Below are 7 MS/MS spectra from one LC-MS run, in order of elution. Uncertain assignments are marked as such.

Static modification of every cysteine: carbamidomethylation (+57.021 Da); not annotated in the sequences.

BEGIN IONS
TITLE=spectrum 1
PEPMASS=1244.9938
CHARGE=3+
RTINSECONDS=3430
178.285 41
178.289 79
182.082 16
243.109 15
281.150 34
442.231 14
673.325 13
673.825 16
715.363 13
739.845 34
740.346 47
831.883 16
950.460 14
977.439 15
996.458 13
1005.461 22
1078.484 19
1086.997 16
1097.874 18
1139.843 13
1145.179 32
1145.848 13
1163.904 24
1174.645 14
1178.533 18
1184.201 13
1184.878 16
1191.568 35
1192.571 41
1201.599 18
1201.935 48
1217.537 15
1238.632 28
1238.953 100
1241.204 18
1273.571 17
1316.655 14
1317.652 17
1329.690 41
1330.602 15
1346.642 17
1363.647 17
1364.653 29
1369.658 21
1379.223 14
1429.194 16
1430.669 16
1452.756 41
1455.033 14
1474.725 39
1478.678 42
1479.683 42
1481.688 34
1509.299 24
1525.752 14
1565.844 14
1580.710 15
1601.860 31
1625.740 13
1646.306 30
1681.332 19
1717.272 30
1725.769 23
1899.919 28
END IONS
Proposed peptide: GESTGVALIFVNGEGENVIGIHAGANAALSPALVEAQR with an M+1 precursor
Probability correct: 60%
Fragment ions: 1329.690 is y_27++, 1452.756 is y_29++, 1379.223 is y_28++, 1316.655 is b_28-NH3++, 1565.844 is y_31++, 715.363 is b_8

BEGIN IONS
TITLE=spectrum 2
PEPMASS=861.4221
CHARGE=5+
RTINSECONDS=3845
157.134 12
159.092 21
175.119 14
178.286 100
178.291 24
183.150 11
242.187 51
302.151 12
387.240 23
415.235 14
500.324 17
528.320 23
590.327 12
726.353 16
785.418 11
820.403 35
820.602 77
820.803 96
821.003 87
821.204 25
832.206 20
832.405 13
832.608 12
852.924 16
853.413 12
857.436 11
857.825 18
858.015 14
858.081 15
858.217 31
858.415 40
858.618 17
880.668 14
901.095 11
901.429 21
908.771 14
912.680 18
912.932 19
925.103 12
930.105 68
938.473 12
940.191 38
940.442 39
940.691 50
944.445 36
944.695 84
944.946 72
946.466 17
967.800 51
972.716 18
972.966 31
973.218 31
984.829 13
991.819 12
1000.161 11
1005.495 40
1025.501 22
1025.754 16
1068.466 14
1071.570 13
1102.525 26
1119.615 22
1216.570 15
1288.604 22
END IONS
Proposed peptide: FGPLIQEMDAWLLSEGTHLRPYETLGAHADTM[+15.9949]DGVTGTR with an M+1 precursor
Probability correct: 90%
PTMs: oxidation on M32
Elemental formula: C188H289N51O61S2
Bonds covered: 14 of 38
Fragment ions: 820.803 is y_37^5 iso2, 821.003 is y_37^5 iso3, 820.602 is y_37^5 iso1, 930.105 is y_26+++, 967.800 is y_27+++, 1005.495 is y_28+++, 858.415 is y_24+++ iso1, 820.403 is y_37^5, 1102.525 is b_10, 528.320 is b_5, 387.240 is a_4, 1288.604 is b_11, 901.429 is y_25+++ iso1, 159.092 is imm W, 500.324 is a_5, 858.081 is y_24+++, 415.235 is b_4, 175.119 is y_1, 1068.466 is y_10, 590.327 is y_6, 302.151 is b_3, 901.095 is y_25+++, 785.418 is b_7

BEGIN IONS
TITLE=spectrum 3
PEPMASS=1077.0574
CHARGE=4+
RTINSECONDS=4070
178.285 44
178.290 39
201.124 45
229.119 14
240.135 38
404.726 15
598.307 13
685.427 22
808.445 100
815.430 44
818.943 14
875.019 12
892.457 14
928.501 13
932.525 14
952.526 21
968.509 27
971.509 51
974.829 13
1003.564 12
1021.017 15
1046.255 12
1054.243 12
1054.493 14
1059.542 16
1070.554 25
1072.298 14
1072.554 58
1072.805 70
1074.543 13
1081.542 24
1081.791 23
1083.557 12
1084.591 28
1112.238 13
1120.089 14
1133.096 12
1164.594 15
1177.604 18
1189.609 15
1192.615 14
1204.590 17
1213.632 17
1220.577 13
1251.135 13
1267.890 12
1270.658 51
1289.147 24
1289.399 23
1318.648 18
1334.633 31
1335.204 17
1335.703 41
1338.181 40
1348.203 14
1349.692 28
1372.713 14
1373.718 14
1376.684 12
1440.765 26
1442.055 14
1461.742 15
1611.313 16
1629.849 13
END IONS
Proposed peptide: EKPTFLVANKTDGLDPDQAVVDFYSLGLGEIYPIAASHGR with an M+1 precursor
Probability correct: 90%
PTMs: none
Elemental formula: C195H299N49O61
Bonds covered: 14 of 39
Fragment ions: 808.445 is y_8, 1072.805 is p-NH3++++ iso1, 1072.554 is p-NH3++++, 971.509 is y_9, 1270.658 is y_12, 201.124 is internal SL, 815.430 is b_15++, 1338.181 is y_25++, 240.135 is b_2-H2O, 1084.591 is y_10, 1349.692 is y_38+++, 1440.765 is y_14, 1070.554 is b_20++, 1177.604 is b_22++, 1213.632 is y_11, 1021.017 is b_19++, 404.726 is y_8++, 1072.298 is p-H2O++++, 892.457 is y_25+++, 1120.089 is b_21++, 229.119 is internal LD, 1629.849 is b_15, 598.307 is y_6, 1074.543 is y_20-NH3++, 1251.135 is b_23++

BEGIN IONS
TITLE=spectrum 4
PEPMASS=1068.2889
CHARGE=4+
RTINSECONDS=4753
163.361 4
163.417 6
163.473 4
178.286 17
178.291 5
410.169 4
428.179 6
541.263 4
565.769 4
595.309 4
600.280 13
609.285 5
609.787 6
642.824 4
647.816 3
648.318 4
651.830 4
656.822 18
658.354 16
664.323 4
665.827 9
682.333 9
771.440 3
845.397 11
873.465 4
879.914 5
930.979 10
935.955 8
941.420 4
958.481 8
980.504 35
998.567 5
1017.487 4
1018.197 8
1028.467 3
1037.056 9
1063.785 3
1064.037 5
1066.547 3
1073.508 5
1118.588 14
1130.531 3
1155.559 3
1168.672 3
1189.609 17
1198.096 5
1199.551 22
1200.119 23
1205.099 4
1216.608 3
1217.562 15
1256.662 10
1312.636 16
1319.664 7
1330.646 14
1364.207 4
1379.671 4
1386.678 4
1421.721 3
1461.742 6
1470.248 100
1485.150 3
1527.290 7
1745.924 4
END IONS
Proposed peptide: AHWSTVYLDGSLPDSQIYYLVDASYQQAVNLLPEEKR with an M+1 precursor
Probability correct: 99%
PTMs: none
Elemental formula: C194H290N48O61
Bonds covered: 20 of 36
Fragment ions: 1470.248 is y_25++, 1200.119 is y_20++, 1199.551 is b_11-H2O, 656.822 is b_12-H2O++, 658.354 is y_5, 1312.636 is b_12-H2O, 1217.562 is b_11, 1118.588 is y_19++, 1330.646 is b_12, 600.280 is b_11-H2O++, 845.397 is b_7, 930.979 is y_16++, 1256.662 is y_21++, 1037.056 is y_18++, 682.333 is b_6, 665.827 is b_12++, 935.955 is b_17++, 958.481 is b_8, 1018.197 is y_26+++, 428.179 is internal PDSQ, 609.787 is b_11++ iso1, 1461.742 is y_25-NH3++, 1064.037 is p-NH3++++ iso1, 609.285 is b_11++, 1073.508 is b_9, 998.567 is y_8, 1205.099 is b_21++, 873.465 is y_15++, 1745.924 is y_15, 565.769 is b_10++, 1364.207 is y_23++, 664.323 is b_6-H2O, 541.263 is internal PDSQI, 1017.487 is b_18++, 1130.531 is b_10, 1421.721 is y_24++, 1168.672 is y_10, 1063.785 is p-NH3++++, 771.440 is y_6, 1155.559 is b_20++

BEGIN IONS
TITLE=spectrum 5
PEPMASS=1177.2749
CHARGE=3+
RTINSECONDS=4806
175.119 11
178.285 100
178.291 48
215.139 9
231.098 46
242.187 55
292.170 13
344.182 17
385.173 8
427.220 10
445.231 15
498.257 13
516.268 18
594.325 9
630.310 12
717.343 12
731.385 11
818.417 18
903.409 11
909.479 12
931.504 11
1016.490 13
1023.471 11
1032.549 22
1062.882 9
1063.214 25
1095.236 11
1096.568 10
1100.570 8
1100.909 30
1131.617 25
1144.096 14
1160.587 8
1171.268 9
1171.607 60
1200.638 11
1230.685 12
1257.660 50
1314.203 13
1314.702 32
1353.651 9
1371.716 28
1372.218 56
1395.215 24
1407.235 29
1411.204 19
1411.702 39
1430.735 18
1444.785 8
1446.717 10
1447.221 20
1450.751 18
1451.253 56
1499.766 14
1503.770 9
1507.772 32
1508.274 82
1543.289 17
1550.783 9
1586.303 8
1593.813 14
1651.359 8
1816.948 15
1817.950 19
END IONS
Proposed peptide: TEITANSADINLEDLITQE[+14.0157]DVVVTLSHQGYVK
Probability correct: 80%
Fragment ions: 1508.274 is y_27++ iso1, 1451.253 is y_26++ iso1, 1372.218 is y_24++ iso1, 1257.660 is y_22++, 231.098 is b_2, 1507.772 is y_27++, 1314.702 is y_23++ iso1, 1407.235 is y_25++, 1371.716 is y_24++, 1131.617 is y_10, 1063.214 is y_29+++ iso1, 1032.549 is y_9, 1817.950 is y_16 iso1, 516.268 is b_5, 818.417 is y_7, 1450.751 is y_26++, 344.182 is b_3, 1543.289 is y_28++, 445.231 is b_4, 1816.948 is y_16, 1593.813 is y_29++, 1144.096 is y_20++, 1314.203 is y_23++, 498.257 is b_5-H2O, 1016.490 is b_10, 630.310 is b_6, 1230.685 is y_11, 717.343 is b_7, 731.385 is y_6, 1200.638 is y_21++, 931.504 is y_8, 903.409 is b_9, 427.220 is b_4-H2O, 1171.268 is p-H2O+++, 215.139 is internal IT, 594.325 is y_5, 1062.882 is y_29+++, 1444.785 is y_13, 1100.570 is y_30+++

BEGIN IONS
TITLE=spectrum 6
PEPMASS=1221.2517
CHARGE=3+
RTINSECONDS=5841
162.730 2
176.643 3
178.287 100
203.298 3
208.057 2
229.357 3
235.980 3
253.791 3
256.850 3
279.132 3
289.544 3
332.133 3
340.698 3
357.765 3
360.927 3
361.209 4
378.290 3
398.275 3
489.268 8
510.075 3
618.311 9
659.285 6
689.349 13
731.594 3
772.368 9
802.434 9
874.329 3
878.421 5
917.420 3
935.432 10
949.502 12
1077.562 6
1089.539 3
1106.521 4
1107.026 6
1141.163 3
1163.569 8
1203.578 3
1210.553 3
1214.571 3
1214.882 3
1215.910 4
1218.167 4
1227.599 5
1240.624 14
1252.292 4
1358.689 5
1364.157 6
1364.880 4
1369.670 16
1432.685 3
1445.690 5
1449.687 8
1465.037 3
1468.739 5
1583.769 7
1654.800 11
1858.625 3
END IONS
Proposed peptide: ECAVQALYSWQLSQN[+0.9840]DIADVEYQFLAEQDVK
Probability correct: 40%
Alternative assignments: ECAVQALYSWQLSQNDIADVEYQFLAEQDVK with an M+1 precursor 35%; ECAVQALYSWQLSQ[+0.9840]NDIADVEYQFLAEQDVK 10%
Fragment ions for the leading candidate: 1369.670 is y_11, 1240.624 is y_10, 689.349 is y_6, 949.502 is y_8, 1654.800 is y_14, 935.432 is b_8, 802.434 is y_7, 772.368 is b_7, 618.311 is y_5, 489.268 is y_4, 1449.687 is b_12, 1163.569 is y_20++, 1583.769 is y_13, 1107.026 is y_19++, 659.285 is b_6, 1364.157 is y_23++, 1077.562 is y_9, 1445.690 is y_24++, 1227.599 is y_21++, 1468.739 is y_12, 361.209 is y_3, 917.420 is b_8-H2O

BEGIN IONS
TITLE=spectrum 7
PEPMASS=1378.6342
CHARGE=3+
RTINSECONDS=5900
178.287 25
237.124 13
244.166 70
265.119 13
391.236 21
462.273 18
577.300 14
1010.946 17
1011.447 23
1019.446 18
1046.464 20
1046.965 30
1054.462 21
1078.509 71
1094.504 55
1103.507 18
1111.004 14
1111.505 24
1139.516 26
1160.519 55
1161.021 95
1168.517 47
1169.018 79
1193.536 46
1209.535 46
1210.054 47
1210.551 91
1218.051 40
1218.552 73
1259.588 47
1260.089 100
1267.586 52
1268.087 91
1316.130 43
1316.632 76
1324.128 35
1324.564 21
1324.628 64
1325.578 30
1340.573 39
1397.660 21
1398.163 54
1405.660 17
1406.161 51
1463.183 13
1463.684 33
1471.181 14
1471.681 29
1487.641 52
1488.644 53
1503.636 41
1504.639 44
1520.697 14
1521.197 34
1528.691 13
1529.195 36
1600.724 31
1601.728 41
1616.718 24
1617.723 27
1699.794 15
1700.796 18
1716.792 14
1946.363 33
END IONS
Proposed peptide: TYLN[+0.9840]GDHVTHPDFM[+15.9949]LYDALDVVLYMDPMCLDAFPK
Probability correct: 60%
Alternative assignments: TYLN[+0.9840]GDHVTHPDFMLYDALDVVLYMDPM[+15.9949]CLDAFPK 10%
Fragment ions for the leading candidate: 1268.087 is b_22++ iso1, 1169.018 is b_20++ iso1, 1218.552 is b_11-H2O, 1078.509 is y_9, 244.166 is y_2, 1324.628 is b_23++ iso1, 1488.644 is y_12 iso1, 1487.641 is y_12, 1267.586 is b_22++, 1406.161 is b_24++ iso1, 1168.517 is b_20++, 1193.536 is y_10, 1209.535 is b_21-NH3++, 1601.728 is y_13 iso1, 1218.051 is b_21++, 1529.195 is b_26++ iso1, 1324.128 is b_23++, 1600.724 is y_13, 1471.681 is b_25++ iso1, 1139.516 is b_10, 1111.505 is b_19++ iso1, 391.236 is y_3, 1054.462 is b_18++, 1700.796 is y_14 iso1, 462.273 is y_4, 1405.660 is b_24++, 1699.794 is y_14, 1111.004 is b_19++, 577.300 is y_5, 1471.181 is b_25++, 237.124 is a_2, 1528.691 is b_26++, 265.119 is b_2

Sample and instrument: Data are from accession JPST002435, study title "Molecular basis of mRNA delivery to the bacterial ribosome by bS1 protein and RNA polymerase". The sample is from Escherichia coli. The study examines how the 30S ribosomal subunit is recruited to mRNAs by ribosomal protein bS1 and RNA polymerase, combining cryo-EM, single-molecule fluorescence and whole-cell cross-linking mass spectrometry. These runs are peptide size-exclusion fractions of one cross-linked E. coli sample enriched by RNA polymerase (RpoB) pull-down, each injected once or twice. Sample conditions: fraction: peptide SEC fraction 5. The proteins were cleaved with trypsin. Precursors were fragmented using HCD; instrument: Orbitrap Fusion Lumos.